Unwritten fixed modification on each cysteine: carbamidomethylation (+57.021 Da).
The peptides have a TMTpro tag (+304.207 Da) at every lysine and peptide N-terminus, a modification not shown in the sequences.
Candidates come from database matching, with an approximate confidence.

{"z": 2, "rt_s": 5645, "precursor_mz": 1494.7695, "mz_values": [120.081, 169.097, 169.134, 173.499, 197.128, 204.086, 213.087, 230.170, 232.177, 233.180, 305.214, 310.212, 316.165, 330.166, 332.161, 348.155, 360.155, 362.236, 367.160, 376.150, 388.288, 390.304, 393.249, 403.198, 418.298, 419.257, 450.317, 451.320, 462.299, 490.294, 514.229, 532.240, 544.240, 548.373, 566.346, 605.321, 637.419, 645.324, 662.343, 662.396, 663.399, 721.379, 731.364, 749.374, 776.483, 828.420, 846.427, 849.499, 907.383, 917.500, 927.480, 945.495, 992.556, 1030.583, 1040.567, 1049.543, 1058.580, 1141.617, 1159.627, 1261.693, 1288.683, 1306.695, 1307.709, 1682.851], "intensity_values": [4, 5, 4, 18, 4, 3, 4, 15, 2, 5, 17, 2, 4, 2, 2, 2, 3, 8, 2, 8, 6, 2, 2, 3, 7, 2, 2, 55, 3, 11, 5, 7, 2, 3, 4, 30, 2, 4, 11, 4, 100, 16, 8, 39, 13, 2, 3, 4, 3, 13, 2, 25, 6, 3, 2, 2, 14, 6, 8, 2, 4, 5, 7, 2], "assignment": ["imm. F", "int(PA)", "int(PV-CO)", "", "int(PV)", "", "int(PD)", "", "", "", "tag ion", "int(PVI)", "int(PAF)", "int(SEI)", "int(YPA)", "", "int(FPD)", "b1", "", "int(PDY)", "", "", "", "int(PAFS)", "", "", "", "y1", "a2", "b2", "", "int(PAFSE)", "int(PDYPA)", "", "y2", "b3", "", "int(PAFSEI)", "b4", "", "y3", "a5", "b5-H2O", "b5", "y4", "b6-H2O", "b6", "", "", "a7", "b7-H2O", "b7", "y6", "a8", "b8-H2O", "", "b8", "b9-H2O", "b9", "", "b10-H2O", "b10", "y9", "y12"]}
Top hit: GQDGSPVITFPDYPAFSEIPDK - probable, 90%
Modified residues: only the fixed ones
Molecular formula: C125[13C]14H208N26[15N]4O42
Monoisotopic mass: 2987.5413 Da
Bond coverage: 16 of 21
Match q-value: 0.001
From protein: Guanine nucleotide exchange factor DBS (Mcf2l, Q63406)
Residues: 88-109
Taxon: Rattus norvegicus
Order not fixed by the main ion series: P11-Y13, P14-F16, S17-E18

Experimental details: Species of origin: Rattus norvegicus. Sample conditions: material: whole brain. Digestion: trypsin. Instrument and fragmentation method: Orbitrap Fusion, HCD.